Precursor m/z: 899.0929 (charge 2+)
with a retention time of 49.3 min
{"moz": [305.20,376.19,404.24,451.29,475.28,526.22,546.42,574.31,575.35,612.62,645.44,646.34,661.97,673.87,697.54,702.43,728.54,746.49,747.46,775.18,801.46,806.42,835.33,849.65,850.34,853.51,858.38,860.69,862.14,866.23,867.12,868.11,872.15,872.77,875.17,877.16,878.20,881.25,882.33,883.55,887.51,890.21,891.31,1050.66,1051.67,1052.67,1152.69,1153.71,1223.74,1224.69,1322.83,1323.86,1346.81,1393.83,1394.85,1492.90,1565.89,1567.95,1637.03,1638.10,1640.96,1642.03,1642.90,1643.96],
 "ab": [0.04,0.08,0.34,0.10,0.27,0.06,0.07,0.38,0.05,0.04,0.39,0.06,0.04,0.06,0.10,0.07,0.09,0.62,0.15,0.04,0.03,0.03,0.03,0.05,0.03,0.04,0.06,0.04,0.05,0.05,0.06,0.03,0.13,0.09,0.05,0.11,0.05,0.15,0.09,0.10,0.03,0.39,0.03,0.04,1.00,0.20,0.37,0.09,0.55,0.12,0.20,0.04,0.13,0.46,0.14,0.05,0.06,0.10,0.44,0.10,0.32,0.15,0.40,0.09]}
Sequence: (+304.21)-VAVATPAK(+304.21)K(+304.21) [0.99]
PTMs: a TMTpro tag on the N-terminus, a TMTpro tag on K8 and a TMTpro tag on K9; Formula: C64[13C]21H148N14[15N]6O20; Calculated mass: 1796.1705 Da; Precursor error: +0.4 ppm; Explained intensity: 68%; Backbone bonds with an ion: 7 of 8; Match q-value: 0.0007; Protein: Nucleolin (NCL, P19338); Neutral mass: 1796.171 Da; Residues the ladder does not order: P6-A7
Labelled peaks: y(4) (1051.67); b(5) (746.49); y(6) (1223.74); y(8) (1393.83); b(4) (645.44); p-H2O²⁺ (890.21); b(3) (574.31); y(5) (1152.69); b(1) (404.24); b(2) (475.28); y(7) (1322.83); y(4) M+1 (1052.67); b(5) M+1 (747.46); y(8) M+1 (1394.85); b(8) (1346.81); y(6) M+1 (1224.69); y(8)²⁺ (697.54); y(1) (451.29); y(2) (883.55); y(5) M+1 (1153.71); b(5)-H2O (728.54); a(1) (376.19); a(3) (546.42); b(4) M+1 (646.34); b(8)²⁺ (673.87); b(3) M+1 (575.35); y(7)²⁺ (661.97); y(7) M+1 (1323.86); y(6)²⁺ (612.62)

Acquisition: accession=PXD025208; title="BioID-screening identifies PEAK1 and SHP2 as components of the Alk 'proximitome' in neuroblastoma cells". Sample species: Homo sapiens. Sample details: strain: neuroblastoma cell line expressing inducible ALK-BirA*; material: cells; extract: streptavidin pull-down of biotinylated proteins. Enzymatic digestion was performed using trypsin. Acquired on Orbitrap Fusion Lumos with CID. Fragment m/z values are accurate only to about 0.5.